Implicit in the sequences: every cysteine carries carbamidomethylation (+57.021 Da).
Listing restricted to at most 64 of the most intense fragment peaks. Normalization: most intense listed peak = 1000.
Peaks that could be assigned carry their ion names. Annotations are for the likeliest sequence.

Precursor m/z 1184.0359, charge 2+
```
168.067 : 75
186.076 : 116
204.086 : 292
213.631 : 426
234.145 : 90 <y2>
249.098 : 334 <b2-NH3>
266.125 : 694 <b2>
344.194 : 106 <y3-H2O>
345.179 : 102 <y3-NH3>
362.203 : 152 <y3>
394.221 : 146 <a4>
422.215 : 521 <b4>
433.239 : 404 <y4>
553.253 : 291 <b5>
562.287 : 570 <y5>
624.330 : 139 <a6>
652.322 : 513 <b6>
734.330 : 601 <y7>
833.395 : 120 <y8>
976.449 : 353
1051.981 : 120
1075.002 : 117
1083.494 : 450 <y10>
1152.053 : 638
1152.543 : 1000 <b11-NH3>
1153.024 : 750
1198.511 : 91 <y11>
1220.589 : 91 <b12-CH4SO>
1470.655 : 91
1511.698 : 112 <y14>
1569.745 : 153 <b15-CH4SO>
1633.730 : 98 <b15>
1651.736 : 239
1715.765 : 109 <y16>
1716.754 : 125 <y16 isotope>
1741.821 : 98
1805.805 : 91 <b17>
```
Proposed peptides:
1) HQGVMVGM[+15.9949]GQKDSYVGDEAQSK, probability 0.99
Modified residues: oxidation on M8 | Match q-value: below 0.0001 | Neutral mass: 2366.057 Da | Residues the ladder does not order: H1-Q2, G3-V4, G7-M8, G9-K11, S13-Y14, G16-D17, S21-K22

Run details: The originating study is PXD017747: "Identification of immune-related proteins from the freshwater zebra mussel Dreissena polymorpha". The sample under study is from Dreissena polymorpha. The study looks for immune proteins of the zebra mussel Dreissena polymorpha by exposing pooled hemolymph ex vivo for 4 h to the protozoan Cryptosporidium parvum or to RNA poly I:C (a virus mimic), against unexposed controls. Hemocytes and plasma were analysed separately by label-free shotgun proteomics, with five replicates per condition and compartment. The sample was digested using trypsin. Which instrument? Q Exactive HF.